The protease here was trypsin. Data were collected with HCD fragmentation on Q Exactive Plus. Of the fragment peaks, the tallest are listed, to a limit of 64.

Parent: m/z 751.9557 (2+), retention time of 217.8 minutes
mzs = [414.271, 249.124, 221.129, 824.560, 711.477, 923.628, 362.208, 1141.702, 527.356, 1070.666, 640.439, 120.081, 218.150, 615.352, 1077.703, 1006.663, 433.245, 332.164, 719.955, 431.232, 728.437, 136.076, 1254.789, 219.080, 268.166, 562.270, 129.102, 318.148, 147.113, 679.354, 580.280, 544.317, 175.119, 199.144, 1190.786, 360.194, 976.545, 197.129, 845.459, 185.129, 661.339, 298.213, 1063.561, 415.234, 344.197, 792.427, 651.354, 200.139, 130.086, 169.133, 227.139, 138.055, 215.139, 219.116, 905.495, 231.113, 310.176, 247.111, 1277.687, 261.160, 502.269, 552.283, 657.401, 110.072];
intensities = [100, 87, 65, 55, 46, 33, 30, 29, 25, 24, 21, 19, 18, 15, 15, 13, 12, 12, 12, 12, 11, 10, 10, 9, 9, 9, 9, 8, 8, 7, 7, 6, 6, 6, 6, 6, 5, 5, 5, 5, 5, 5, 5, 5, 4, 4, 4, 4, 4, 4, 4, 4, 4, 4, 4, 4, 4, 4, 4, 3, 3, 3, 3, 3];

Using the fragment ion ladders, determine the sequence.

Precursor record: m/z 751.9557 | charge 2+ | neutral mass 1501.897 Da.

The y ions, taken from the C-terminus, build up from water plus a proton (19.018):
y1 147.113: +128.095 = K
y2 218.150: +71.037 = A
y4 414.271: +196.121 = a gap, perhaps P + V
y5 527.356: +113.085 = L/I
y6 640.439: +113.083 = L/I
y7 711.477: +71.038 = A
y8 824.560: +113.083 = L/I
y9 923.628: +99.068 = V
y10 1070.666: +147.038 = M(+15.99)
y11 1141.702: +71.036 = A
y12 1254.789: +113.087 = L/I
Going from the last y ion to the whole peptide (MH+): 248.12 = a gap, perhaps F + T

The b series goes from the N-terminus, and its starting value is a proton (1.007):
b2 249.124: +248.117 = a gap, perhaps F + T
b3 362.208: +113.084 = L/I
b4 433.245: +71.037 = A
b5 580.280: +147.035 = M(+15.99)
b6 679.354: +99.074 = V
b7 792.427: +113.073 = L/I

These singly charged ions give only part of the sequence: [gap 248.117]LAM(ox)VLALL[gap 196.121]AK. L is written for L/I.

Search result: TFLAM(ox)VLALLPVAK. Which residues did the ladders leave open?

248.117: TF, 248.116 by calculation
196.121: PV, 196.121 by calculation
Whole peptide: calculated 1501.894 Da, measured 1501.897.

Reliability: 99%
What each peak is:
- 120.081: imm(F)
- 129.102: y1-18
- 130.086: y1-17
- 147.113: y1
- 169.133: int(PV-28)
- 185.129: int(LA)
- 197.129: int(PV)
- 200.139: y2-18
- 218.150: y2
- 219.080: int(AM(ox))
- 219.116: int(M(ox)V-28)
- 221.129: a2
- 231.113: b2-18
- 247.111: int(M(ox)V)
- 249.124: b2
- 261.160: int(FL)
- 268.166: int(PVA)
- 298.213: int(LAL)
- 318.148: int(AM(ox)V)
- 332.164: int(LAM(ox))
- 344.197: b3-18
- 360.194: int(M(ox)VL)
- 362.208: b3
- 414.271: y4
- 415.234: b4-18
- 431.232: int(LAM(ox)V)
- 433.245: b4
- 527.356: y5
- 552.283: a5
- 562.270: b5-18
- 580.280: b5
- 615.352: b6-64
- 640.439: y6
- 651.354: a6
- 661.339: b6-18
- 679.354: b6
- 711.477: y7
- 719.955: p-64(2+)
- 728.437: b7-64
- 792.427: b7
- 824.560: y8
- 845.459: b8-18
- 923.628: y9
- 1006.663: y10-64
- 1070.666: y10
- 1077.703: y11-64
- 1141.702: y11
- 1190.786: y12-64
- 1254.789: y12